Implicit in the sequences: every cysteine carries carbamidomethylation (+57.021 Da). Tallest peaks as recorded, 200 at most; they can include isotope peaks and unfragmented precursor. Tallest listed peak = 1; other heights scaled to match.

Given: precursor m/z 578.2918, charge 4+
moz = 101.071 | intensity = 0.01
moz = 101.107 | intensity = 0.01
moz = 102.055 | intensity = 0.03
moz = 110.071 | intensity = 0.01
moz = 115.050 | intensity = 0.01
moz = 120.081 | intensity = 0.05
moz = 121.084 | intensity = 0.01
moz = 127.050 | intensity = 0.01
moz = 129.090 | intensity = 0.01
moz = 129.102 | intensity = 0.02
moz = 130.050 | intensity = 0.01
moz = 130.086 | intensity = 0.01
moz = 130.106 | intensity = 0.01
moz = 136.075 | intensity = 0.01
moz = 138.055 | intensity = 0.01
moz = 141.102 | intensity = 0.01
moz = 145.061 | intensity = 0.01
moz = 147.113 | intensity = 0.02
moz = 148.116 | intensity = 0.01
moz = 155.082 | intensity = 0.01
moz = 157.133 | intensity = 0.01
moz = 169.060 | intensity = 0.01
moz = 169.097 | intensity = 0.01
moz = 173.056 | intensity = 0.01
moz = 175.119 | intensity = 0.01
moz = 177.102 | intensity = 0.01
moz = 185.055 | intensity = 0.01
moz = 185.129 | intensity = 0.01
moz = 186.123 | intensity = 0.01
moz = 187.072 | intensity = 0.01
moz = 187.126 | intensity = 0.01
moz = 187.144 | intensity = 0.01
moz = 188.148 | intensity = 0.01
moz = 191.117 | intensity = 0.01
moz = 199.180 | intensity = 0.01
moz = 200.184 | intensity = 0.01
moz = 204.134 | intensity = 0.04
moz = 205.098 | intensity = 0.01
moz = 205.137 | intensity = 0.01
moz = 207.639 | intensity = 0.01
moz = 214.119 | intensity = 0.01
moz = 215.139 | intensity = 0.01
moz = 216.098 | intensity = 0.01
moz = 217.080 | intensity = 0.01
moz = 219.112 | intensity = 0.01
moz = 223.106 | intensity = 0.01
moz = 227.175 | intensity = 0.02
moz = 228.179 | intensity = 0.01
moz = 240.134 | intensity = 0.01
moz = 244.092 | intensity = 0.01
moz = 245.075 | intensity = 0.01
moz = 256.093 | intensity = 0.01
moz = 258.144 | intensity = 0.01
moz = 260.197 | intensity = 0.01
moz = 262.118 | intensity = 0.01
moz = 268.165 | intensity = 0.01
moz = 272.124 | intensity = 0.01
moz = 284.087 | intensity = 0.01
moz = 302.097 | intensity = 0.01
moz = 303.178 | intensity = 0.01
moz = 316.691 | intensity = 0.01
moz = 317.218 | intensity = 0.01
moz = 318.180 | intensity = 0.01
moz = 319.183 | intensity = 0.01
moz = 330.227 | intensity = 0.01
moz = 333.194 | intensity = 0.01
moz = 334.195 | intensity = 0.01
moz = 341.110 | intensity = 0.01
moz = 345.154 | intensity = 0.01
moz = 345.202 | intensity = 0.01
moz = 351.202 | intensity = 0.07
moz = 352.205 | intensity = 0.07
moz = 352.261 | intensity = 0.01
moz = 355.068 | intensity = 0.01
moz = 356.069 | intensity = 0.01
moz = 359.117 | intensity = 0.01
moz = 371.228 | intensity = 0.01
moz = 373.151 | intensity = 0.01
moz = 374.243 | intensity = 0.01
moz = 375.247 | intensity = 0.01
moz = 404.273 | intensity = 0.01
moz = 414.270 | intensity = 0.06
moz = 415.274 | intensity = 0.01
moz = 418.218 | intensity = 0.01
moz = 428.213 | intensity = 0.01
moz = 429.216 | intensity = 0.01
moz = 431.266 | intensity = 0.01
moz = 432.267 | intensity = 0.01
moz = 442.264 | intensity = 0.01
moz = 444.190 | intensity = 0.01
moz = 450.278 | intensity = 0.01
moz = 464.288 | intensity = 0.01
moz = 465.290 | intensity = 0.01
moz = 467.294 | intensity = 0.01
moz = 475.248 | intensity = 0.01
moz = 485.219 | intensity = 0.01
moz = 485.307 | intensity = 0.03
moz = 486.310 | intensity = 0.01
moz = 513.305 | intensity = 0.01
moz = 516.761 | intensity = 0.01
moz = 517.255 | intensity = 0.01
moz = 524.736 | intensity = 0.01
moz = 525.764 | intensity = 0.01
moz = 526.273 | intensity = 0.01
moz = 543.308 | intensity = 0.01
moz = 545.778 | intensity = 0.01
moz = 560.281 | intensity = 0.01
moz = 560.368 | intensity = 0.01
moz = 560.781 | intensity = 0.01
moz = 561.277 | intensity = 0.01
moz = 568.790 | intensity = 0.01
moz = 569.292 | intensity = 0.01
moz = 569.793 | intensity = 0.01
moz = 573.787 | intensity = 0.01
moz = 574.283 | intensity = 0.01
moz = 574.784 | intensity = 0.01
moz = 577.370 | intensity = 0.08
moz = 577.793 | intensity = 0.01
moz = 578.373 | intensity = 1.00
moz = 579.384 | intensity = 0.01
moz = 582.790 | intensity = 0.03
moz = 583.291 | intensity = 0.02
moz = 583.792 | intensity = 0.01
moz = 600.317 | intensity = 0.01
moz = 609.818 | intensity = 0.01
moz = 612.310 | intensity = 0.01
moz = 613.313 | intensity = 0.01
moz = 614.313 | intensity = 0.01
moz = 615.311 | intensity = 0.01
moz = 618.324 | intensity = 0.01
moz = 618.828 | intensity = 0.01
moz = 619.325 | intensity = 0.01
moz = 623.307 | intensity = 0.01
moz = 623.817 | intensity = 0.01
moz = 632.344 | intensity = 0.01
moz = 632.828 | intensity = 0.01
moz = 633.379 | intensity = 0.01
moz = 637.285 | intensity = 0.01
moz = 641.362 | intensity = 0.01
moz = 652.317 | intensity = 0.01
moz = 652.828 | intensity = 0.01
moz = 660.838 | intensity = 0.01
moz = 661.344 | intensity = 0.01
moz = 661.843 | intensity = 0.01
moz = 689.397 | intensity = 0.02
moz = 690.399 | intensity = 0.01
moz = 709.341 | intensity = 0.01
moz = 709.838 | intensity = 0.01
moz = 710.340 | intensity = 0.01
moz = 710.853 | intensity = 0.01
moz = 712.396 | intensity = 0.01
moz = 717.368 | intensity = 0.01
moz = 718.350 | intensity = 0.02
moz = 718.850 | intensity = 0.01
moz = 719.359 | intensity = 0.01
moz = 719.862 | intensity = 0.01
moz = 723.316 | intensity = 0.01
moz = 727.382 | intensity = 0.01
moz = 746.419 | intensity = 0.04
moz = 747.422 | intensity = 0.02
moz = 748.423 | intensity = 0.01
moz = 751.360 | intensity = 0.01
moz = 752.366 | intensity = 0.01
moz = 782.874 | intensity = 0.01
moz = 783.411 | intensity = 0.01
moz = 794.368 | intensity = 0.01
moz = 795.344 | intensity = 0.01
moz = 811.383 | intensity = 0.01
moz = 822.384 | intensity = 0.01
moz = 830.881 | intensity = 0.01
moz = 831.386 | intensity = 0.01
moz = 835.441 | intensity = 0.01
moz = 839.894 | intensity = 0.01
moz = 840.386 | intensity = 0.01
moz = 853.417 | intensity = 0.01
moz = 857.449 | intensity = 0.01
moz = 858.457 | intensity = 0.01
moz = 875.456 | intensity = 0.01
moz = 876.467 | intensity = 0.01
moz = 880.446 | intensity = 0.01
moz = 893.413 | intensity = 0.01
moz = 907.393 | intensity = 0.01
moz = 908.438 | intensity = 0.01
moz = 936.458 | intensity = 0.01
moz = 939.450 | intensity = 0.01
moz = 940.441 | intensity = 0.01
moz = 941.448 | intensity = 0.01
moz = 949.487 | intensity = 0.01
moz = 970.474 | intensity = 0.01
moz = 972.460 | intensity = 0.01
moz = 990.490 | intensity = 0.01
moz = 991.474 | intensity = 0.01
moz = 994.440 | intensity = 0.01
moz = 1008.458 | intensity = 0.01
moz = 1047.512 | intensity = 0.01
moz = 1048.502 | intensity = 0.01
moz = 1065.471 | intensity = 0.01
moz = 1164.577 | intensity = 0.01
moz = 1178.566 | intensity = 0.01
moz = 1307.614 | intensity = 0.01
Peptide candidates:
  KELAAQGHNTNVGDEGGFAPGLK, probability 99%
PTMs: none
Molecular formula: C99H156N30O34
Precursor error: -0.8 ppm
Explained intensity: 28%
Backbone bonds with an ion: 20 of 22
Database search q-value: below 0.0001
Residues the ladder does not order: K1-E2, G7-H8
What each peak is: {"147.113": "y1", "260.197": "y2", "317.218": "y3", "414.270": "y4", "207.639": "y4^2+", "485.307": "y5", "316.691": "y6^2+", "689.397": "y7", "345.202": "y7^2+", "746.419": "y8", "875.456": "y9", "990.490": "y10", "1047.512": "y11", "573.787": "y12^2+", "970.474": "y20^2+", "258.144": "b2", "371.228": "b3", "442.264": "b4", "513.305": "b5", "641.362": "b6", "835.441": "b8", "949.487": "b9", "475.248": "b9^2+", "525.764": "b10^2+", "1164.577": "b11", "582.790": "b11^2+", "660.838": "b13^2+", "718.350": "b14^2+", "782.874": "b15^2+", "811.383": "b16^2+", "839.894": "b17^2+", "129.102": "y1-18", "130.086": "y1-17", "857.449": "y9-18", "240.134": "b2-18", "516.761": "b10-18^2+", "517.255": "b10-17^2+", "623.817": "b12-17^2+", "652.317": "b13-17^2+", "709.341": "b14-18^2+", "709.838": "b14-17^2+", "830.881": "b17-18^2+", "831.386": "b17-17^2+", "101.107": "a1", "115.050": "internal-GG", "141.102": "internal-AP-28", "145.061": "internal-GD-28", "155.082": "internal-PG", "157.133": "internal-LA-28", "169.060": "internal-EG-18", "169.097": "internal-AP", "173.056": "internal-GD", "177.102": "internal-GF-28", "185.129": "internal-LA", "186.123": "internal-NV-28", "187.072": "internal-EG", "191.117": "internal-FA-28", "205.098": "internal-GF", "214.119": "internal-NV", "216.098": "internal-NT", "217.080": "internal-DE-28", "219.112": "internal-FA", "244.092": "internal-EGG", "245.075": "internal-DE", "262.118": "internal-GGF", "268.165": "internal-PGL", "272.124": "internal-VGD", "284.087": "internal-GDE-18", "302.097": "internal-GDE", "359.117": "internal-GDEG", "101.071": "imm(Q)", "102.055": "imm(E)", "110.071": "imm(H)", "120.081": "imm(F)", "121.084": "imm(F) isotope", "130.106": "y1-18 isotope", "148.116": "y1 isotope", "187.126": "internal-NV-28 isotope", "415.274": "y4 isotope", "486.310": "y5 isotope", "574.283": "y12^2+ isotope", "574.784": "y12^2+ 2nd isotope", "583.291": "b11^2+ isotope", "583.792": "b11^2+ 2nd isotope", "661.344": "b13^2+ isotope", "661.843": "b13^2+ 2nd isotope", "690.399": "y7 isotope", "710.340": "b14-17^2+ isotope", "718.850": "b14^2+ isotope", "747.422": "y8 isotope", "748.423": "y8 2nd isotope", "858.457": "y9-18 isotope", "876.467": "y9 isotope"}

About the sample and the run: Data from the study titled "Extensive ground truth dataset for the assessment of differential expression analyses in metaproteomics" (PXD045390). Proteolytic enzyme: trypsin. Fragment spectra were generated by HCD and measured on Orbitrap Exploris 480.